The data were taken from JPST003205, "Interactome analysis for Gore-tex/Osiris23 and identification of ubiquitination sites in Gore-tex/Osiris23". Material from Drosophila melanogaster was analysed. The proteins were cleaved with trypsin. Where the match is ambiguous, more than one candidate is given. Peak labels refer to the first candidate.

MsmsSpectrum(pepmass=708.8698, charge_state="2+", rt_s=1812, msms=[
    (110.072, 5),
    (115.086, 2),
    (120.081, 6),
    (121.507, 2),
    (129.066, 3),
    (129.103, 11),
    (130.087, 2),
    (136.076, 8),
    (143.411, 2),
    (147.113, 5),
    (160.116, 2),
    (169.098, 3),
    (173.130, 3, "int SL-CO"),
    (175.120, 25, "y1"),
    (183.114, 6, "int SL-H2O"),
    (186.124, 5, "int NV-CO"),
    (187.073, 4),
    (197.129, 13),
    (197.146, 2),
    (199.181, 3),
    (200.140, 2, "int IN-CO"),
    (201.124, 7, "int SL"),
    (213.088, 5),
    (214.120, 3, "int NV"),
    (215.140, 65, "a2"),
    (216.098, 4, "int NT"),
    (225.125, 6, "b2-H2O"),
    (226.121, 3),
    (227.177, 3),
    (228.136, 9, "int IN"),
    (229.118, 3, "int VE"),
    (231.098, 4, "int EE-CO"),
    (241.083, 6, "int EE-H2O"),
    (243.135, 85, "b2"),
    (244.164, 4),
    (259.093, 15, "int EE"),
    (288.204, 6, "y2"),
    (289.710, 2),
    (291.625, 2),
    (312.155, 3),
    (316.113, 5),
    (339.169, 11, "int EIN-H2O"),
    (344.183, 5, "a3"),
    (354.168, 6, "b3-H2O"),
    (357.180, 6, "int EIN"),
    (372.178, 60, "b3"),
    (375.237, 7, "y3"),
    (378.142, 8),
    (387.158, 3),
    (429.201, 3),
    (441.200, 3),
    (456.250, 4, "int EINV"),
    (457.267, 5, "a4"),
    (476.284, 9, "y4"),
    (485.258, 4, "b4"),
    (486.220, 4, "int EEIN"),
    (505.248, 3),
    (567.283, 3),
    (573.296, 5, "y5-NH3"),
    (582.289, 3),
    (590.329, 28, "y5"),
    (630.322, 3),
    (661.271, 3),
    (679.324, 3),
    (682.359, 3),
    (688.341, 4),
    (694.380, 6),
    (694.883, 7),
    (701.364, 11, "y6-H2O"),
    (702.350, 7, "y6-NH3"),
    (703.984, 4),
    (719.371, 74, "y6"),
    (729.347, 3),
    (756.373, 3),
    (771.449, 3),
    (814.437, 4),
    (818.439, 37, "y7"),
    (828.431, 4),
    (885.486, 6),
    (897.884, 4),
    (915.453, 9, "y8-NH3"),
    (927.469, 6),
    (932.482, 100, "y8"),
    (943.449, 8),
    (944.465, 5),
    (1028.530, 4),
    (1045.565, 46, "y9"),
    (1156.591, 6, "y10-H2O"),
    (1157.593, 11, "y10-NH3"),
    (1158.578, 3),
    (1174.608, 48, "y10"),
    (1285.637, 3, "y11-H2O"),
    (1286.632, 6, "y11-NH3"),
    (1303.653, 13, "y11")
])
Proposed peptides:
- IEEINVENTSLR [0.99]
Formula: C59H101N17O23
Precursor mass error: -0.4 ppm
Backbone bonds with an ion: 11 of 11
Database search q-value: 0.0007
Protein match: Nucleoprotein TPR (Mgtor, A1Z8P9)
Position in protein: 1326-1337
Observed mass: 1415.725 Da
Stretches of unproven order: none